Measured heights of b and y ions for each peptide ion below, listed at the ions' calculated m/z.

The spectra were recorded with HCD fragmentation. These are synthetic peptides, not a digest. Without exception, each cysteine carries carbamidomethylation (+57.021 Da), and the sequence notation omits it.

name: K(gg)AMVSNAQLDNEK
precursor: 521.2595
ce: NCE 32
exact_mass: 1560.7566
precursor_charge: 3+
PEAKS
147.113=7% "y1" / 272.649=1% "b4 2+" / 276.155=6% "y2" / 309.658=3% "y5 2+" / 314.182=13% "b2" / 316.165=2% "b5 2+" / 373.688=3% "y6 2+" / 390.198=24% "y3" / 408.705=10% "b7 2+" / 409.206=5% "y7 2+"
445.223=44% "b3" / 505.225=53% "y4" / 544.291=40% "b4" / 618.309=100% "y5" / 631.323=18% "b5" / 745.366=37% "b6" / 746.368=41% "y6" / 816.403=18% "b7" / 817.405=20% "y7" / 931.448=3% "y8"
944.462=4% "b8" / 1018.480=2% "y9"
//

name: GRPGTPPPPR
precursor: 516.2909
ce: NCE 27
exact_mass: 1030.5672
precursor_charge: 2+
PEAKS
175.119=13% "y1" / 214.130=79% "b2" / 282.169=5% "y5 2+" / 283.656=4% "b6 2+" / 332.182=19% "b7 2+" / 332.692=6% "y6 2+" / 380.709=14% "b8 2+" / 409.730=24% "y8 2+" / 429.235=4% "b9 2+" / 466.277=3% "y4"
469.252=16% "b5" / 563.330=35% "y5" / 663.357=6% "b7" / 664.378=5% "y6" / 818.452=100% "y8" / 857.463=7% "b9"
//

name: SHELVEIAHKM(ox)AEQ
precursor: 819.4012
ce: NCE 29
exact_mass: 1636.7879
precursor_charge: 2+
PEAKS
147.076=17% "y1" / 225.098=100% "b2" / 276.119=4% "y2" / 354.141=96% "b3" / 467.225=65% "b4" / 494.192=9% "y4" / 566.293=43% "b5" / 572.809=9% "b10 2+" / 622.286=17% "y5" / 646.327=13% "b11 2+"
681.845=22% "b12 2+" / 695.336=52% "b6" / 707.356=9% "y12 2+" / 746.367=65% "b13 2+" / 759.345=30% "y6" / 775.885=9% "y13 2+" / 808.420=22% "b7" / 830.383=35% "y7" / 879.457=30% "b8" / 943.467=17% "y8"
1016.516=9% "b9" / 1072.509=35% "y9" / 1144.611=13% "b10" / 1171.578=26% "y10" / 1284.662=26% "y11" / 1413.704=22% "y12"
//

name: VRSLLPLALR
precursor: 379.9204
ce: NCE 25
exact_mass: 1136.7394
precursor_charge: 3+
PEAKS
175.119=6% "y1" / 285.192=42% "y5 2+" / 288.203=4% "y2" / 333.719=5% "b6 2+" / 343.209=3% "b3" / 359.240=31% "y3" / 456.293=41% "b4" / 472.324=26% "y4" / 569.377=100% "y5"
//

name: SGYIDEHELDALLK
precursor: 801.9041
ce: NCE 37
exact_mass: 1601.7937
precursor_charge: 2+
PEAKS
145.061=7% "b2" / 147.113=100% "y1" / 260.197=74% "y2" / 308.124=92% "b3" / 373.281=14% "y3" / 421.208=6% "b4" / 444.318=32% "y4" / 466.193=2% "b8 2+" / 469.769=12% "y8 2+" / 534.290=2% "y9 2+"
536.235=8% "b5" / 559.345=15% "y5" / 580.249=6% "b10 2+" / 591.804=7% "y10 2+" / 648.346=3% "y11 2+" / 665.278=5% "b6" / 672.429=20% "y6" / 801.472=28% "y7" / 931.379=45% "b8" / 938.531=21% "y8"
1044.463=15% "b9" / 1067.573=9% "y9" / 1159.490=53% "b10" / 1182.600=20% "y10" / 1230.527=54% "b11" / 1295.684=5% "y11" / 1343.611=11% "b12"
//

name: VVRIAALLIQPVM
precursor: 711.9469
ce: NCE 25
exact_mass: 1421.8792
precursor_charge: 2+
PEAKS
150.058=2% "y1" / 249.127=5% "y2" / 346.180=90% "y3" / 362.247=1% "b7 2+" / 418.789=10% "b8 2+" / 474.238=14% "y4" / 475.331=14% "b9 2+" / 539.366=13% "b5" / 587.322=2% "y5" / 587.887=10% "b11 2+"
610.404=2% "b6" / 637.421=3% "b12 2+" / 700.406=3% "y6" / 723.488=14% "b7" / 836.572=24% "b8" / 949.656=31% "b9" / 1077.714=100% "b10"
//

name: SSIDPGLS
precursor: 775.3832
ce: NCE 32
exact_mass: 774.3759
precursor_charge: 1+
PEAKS
175.071=10% "b2" / 219.134=14% "y2" / 276.155=5% "y3" / 373.208=100% "y4" / 403.182=13% "b4" / 488.235=7% "y5" / 557.257=9% "b6" / 670.341=15% "b7"
//

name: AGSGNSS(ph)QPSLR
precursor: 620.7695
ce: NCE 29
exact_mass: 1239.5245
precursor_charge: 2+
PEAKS
129.066=5% "b2" / 175.119=17% "y1" / 216.098=10% "b3" / 288.203=3% "y2" / 375.235=9% "y3" / 387.162=8% "b5" / 472.288=100% "y4" / 474.194=4% "b6" / 513.224=6% "y9 2+" / 556.740=9% "y10 2+"
585.251=7% "y11 2+" / 600.346=20% "y5" / 767.345=12% "y6" / 854.377=13% "y7" / 968.420=9% "y8" / 1025.441=11% "y9"
//

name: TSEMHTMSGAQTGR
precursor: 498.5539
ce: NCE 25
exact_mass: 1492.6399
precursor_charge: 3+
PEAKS
175.119=2% "y1" / 189.087=33% "b2" / 231.127=7% "y4 2+" / 232.140=9% "y2" / 266.646=4% "y5 2+" / 295.156=3% "y6 2+" / 318.130=2% "b3" / 333.188=37% "y3" / 338.672=8% "y7 2+" / 344.142=6% "b6 2+"
409.662=3% "b7 2+" / 453.178=4% "b8 2+" / 461.247=41% "y4" / 481.689=5% "b9 2+" / 517.208=5% "b10 2+" / 523.246=17% "y10 2+" / 532.284=12% "y5" / 581.237=4% "b11 2+" / 586.229=7% "b5" / 588.766=23% "y11 2+"
589.305=26% "y6" / 631.761=2% "b12 2+" / 653.287=87% "y12 2+" / 676.337=44% "y7" / 687.277=8% "b6" / 696.803=100% "y13 2+" / 807.378=13% "y8" / 818.317=6% "b7" / 905.349=4% "b8" / 908.425=12% "y9"
962.371=8% "b9" / 1033.408=8% "b10" / 1045.484=1% "y10"
//

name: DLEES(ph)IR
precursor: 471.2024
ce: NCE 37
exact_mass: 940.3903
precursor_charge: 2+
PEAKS
175.119=100% "y1" / 229.118=36% "b2" / 288.203=53% "y2" / 358.161=3% "b3" / 455.201=7% "y3" / 713.287=5% "y5"
//

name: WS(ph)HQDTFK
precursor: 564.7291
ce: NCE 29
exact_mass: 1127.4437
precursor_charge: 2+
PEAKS
147.113=89% "y1" / 294.181=35% "y2" / 354.085=9% "b2" / 388.190=100% "y6 2+" / 395.229=76% "y3" / 510.256=31% "y4" / 638.314=64% "y5" / 775.373=52% "y6" / 942.372=11% "y7"
//